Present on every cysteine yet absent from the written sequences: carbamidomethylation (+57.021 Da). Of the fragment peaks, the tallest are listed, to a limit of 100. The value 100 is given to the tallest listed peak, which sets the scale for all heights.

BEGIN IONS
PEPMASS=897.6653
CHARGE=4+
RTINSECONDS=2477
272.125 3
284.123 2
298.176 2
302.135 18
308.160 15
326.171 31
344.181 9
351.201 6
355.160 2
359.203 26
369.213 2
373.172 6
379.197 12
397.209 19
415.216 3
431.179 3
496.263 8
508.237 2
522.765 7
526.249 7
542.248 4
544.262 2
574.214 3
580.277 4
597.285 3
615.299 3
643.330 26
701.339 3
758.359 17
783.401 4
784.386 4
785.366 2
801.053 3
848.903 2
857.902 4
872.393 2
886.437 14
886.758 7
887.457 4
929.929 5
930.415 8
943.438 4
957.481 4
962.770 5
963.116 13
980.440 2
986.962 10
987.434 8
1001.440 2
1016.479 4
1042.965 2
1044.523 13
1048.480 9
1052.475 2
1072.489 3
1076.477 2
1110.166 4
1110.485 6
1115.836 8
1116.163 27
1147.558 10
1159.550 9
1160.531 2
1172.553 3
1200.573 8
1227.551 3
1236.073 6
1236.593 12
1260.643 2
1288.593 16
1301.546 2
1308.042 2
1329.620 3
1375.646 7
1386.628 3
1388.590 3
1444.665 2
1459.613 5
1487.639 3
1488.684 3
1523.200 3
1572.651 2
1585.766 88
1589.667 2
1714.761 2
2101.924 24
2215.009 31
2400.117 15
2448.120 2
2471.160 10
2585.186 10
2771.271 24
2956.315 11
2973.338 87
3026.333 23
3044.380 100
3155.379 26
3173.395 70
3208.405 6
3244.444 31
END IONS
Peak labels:
m/z 359.203: y3
m/z 496.263: y4
m/z 643.330: y5
m/z 758.359: y6
m/z 886.437: y7
m/z 957.481: y8
m/z 1044.523: y9
m/z 522.765: y9++
m/z 1159.550: y10
m/z 580.277: y10++
m/z 1288.593: y11
m/z 701.339: y12++
m/z 1488.684: y13
m/z 1585.766: y14
m/z 857.902: y15++
m/z 929.929: y17++
m/z 986.962: y18++
m/z 2101.924: y19
m/z 2215.009: y20
m/z 2400.117: y22
m/z 1200.573: y22++
m/z 2471.160: y23
m/z 1236.073: y23++
m/z 2771.271: y26
m/z 962.770: y27+++
m/z 2973.338: y28
m/z 3044.380: y29
m/z 3173.395: y30
m/z 3244.444: y31
m/z 1115.836: y32+++
m/z 344.181: b3
m/z 415.216: b4
m/z 544.262: b5
m/z 615.299: b6
m/z 784.386: y14-H2O++
m/z 848.903: y15-H2O++
m/z 1042.965: y19-NH3++
m/z 2956.315: y28-NH3
m/z 3026.333: y29-H2O
m/z 3155.379: y30-H2O
m/z 326.171: b3-H2O
m/z 397.209: b4-H2O
m/z 526.249: b5-H2O
m/z 597.285: b6-H2O
m/z 272.125: int(AEA)
m/z 284.123: int(TAE-H2O)
m/z 298.176: int(PSL)
m/z 302.135: int(TAE)
m/z 373.172: int(TAEA)
m/z 542.248: int(PSLED)
m/z 1116.163: y32+++ 13C
Proposed sequence: EITAEASDNADAGKLENGSEPSLEDSAKDFHPSR (0.99)
Formula: C148H231N43O61 | Calculated mass: 3586.6296 Da | Precursor error: +0.7 ppm | Explained intensity: 80% | Protein: ACT domain-containing protein (SMACR_02388, A0A8S8ZRP7) | Location: 186-219 | Taxon: Sordaria macrospora | Observed mass: 3586.632 Da | Order not shown by the fragments: E1-I2, N9-D11, G13-K14, G18-S19, P32-R34

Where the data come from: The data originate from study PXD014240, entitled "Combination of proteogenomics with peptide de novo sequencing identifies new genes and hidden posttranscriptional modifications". This sample is of Sordaria macrospora origin. Conditions of this sample: strain: R19027 (wild type); genotype: wild type; genome: PRJNA391581; material: mycelium; time: 7 days; medium: BMM liquid medium; method: trypsin digestion, pH 8. The peptides come from proteins digested with trypsin.